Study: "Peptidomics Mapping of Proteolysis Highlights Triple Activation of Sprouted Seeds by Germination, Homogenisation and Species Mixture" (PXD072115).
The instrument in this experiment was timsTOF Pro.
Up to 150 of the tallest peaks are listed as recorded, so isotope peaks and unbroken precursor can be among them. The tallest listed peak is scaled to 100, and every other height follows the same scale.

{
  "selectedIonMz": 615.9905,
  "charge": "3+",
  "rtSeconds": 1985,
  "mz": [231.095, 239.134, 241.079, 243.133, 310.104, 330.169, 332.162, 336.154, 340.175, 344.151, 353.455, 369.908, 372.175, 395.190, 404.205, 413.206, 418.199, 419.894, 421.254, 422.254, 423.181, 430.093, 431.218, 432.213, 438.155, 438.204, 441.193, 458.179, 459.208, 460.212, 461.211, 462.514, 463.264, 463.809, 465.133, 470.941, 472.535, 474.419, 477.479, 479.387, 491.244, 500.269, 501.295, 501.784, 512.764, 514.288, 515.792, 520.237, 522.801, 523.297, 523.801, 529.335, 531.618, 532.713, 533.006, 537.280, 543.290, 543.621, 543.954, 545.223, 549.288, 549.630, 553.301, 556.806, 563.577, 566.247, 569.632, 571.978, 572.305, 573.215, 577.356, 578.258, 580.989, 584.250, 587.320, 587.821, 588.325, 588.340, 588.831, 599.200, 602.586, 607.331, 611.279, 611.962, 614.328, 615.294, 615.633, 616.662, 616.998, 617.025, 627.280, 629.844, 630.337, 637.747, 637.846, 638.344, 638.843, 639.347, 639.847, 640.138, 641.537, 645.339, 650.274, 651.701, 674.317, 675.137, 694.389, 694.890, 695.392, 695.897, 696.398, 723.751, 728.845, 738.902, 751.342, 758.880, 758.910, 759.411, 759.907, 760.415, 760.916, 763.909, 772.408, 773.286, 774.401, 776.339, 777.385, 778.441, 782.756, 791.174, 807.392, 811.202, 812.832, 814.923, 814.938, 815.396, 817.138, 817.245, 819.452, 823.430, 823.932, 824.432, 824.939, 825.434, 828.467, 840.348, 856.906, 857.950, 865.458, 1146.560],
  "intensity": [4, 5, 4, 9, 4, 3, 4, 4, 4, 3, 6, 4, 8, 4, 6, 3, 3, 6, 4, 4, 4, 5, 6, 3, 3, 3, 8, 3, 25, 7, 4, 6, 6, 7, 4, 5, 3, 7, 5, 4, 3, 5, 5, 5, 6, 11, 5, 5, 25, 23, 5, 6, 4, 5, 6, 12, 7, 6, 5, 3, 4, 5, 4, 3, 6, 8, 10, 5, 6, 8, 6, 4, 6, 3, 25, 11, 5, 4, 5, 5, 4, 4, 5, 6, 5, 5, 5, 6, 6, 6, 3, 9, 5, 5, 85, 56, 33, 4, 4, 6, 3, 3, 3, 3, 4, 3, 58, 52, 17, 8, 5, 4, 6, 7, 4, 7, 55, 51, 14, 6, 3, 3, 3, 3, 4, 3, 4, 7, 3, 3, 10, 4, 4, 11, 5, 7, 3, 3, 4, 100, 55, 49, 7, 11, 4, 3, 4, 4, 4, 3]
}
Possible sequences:
- SIEEITEPQLERVFR - near certain, 99%
Precursor mass error: -7.3 ppm
Share of listed intensity explained: 59%
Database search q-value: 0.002
Organism: Cicer arietinum
Measured neutral mass: 1844.950 Da
What each peak is:
- TE internal, 231.095
- IE internal, 243.133
- b3, 330.169
- IEE internal, 372.175
- y3, 421.254
- b4-H2O, 441.193
- b4, 459.208
- b4+i, 460.212
- y8-NH3²⁺, 514.288
- y8²⁺, 522.801
- y13³⁺, 549.288
- y4, 577.356
- y9²⁺, 587.320
- y9²⁺+i, 587.821
- y9²⁺+2i, 588.325
- y9²⁺+3i, 588.831
- y10²⁺, 637.846
- y10²⁺+i, 638.344
- y10²⁺+2i, 638.843
- y10²⁺+3i, 639.347
- y11²⁺, 694.389
- y11²⁺+i, 694.890
- y11²⁺+2i, 695.392
- y11²⁺+3i, 695.897
- y12²⁺, 758.910
- y12²⁺+i, 759.411
- y12²⁺+2i, 759.907
- y12²⁺+3i, 760.415
- y13-NH3²⁺, 814.923
- y13²⁺, 823.430
- y13²⁺+i, 823.932
- y13²⁺+2i, 824.432
- y13²⁺+3i, 824.939